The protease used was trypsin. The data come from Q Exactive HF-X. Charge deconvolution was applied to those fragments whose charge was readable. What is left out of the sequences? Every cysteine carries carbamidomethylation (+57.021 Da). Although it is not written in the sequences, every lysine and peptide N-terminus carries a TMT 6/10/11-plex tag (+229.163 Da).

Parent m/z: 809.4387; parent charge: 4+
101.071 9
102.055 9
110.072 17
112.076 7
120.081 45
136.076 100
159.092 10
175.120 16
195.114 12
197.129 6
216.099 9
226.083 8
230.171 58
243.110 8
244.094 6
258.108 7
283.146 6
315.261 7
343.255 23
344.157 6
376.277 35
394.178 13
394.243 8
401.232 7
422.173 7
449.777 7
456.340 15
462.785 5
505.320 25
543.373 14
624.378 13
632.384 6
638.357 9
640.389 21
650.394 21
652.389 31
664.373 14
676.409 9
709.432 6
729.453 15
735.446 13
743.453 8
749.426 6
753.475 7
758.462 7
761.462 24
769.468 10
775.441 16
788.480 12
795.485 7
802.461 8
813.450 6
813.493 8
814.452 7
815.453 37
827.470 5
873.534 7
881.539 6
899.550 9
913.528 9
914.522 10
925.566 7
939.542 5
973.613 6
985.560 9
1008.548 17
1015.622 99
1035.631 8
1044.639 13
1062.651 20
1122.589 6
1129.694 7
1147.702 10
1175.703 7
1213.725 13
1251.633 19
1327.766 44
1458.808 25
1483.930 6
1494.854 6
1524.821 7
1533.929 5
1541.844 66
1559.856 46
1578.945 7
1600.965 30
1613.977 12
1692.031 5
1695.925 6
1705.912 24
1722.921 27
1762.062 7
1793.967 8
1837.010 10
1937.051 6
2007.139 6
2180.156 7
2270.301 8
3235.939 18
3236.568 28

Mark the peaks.
376.277 y1 +K, 505.320 y2 +E, 652.389 y3 +F, 815.453 y4 +Y, 914.522 y5 +V, 985.560 y6 +A, 1015.622 b5, 1213.725 b7 +PT, 1327.766 b8 +N, 1458.808 b9 +M, 1559.856 b10 +T, 1722.921 b11 +Y, 1937.051 b13 +IT, 1541.844 b10-H2O, 216.099 int(TN), 243.110 int(NQ), 344.157 int(TNQ), 101.071 imm. Q, 102.055 imm. E, 120.081 imm. F, 136.076 imm. Y, 230.171 cleaved tag

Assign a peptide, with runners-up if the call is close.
{"AKELDPTNMTYITNQAAVYFEK": "99%"}

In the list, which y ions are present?
y1, y2, y3, y4, y5 and y6.

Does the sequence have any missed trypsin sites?
After K2; 1 in total.

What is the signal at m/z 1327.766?
The ion observed at m/z 1327.766 is b8. It represents the first 8 residues (AKELDPTN), charge 1+.